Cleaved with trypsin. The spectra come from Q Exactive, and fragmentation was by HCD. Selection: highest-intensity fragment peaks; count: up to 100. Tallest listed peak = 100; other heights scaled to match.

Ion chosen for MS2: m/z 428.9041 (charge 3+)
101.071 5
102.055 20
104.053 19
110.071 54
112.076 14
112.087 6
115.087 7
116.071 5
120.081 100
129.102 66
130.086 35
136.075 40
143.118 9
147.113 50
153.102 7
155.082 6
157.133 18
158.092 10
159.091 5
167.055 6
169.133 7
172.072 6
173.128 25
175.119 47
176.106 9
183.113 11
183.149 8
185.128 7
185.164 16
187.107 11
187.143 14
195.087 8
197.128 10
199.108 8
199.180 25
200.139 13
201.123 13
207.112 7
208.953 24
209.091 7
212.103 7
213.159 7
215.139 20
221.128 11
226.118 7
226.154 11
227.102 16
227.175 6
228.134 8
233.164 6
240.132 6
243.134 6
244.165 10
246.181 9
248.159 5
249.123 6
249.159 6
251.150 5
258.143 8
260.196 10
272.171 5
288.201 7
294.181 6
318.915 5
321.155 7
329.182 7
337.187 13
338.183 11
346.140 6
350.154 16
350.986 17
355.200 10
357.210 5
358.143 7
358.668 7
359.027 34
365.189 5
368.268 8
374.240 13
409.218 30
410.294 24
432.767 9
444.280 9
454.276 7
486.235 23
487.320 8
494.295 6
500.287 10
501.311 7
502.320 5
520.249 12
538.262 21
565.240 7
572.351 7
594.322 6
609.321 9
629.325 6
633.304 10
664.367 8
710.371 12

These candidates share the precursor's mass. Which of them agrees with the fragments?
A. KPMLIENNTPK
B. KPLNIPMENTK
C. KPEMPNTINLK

The answer is C, KPEMPNTINLK. b and y ions matched to peaks: 3 for A, 3 for B and 8 for C.

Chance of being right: 0.99
Peak assignments: 102.055 is immonium E; 104.053 is immonium M; 129.102 is y1-H2O; 130.086 is y1-NH3; 147.113 is y1; 226.154 is b2; 244.165 is y4^2+; 260.196 is y2; 337.187 is b3-H2O; 355.200 is b3; 357.210 is y3-NH3; 374.240 is y3; 486.235 is b4; 487.320 is y4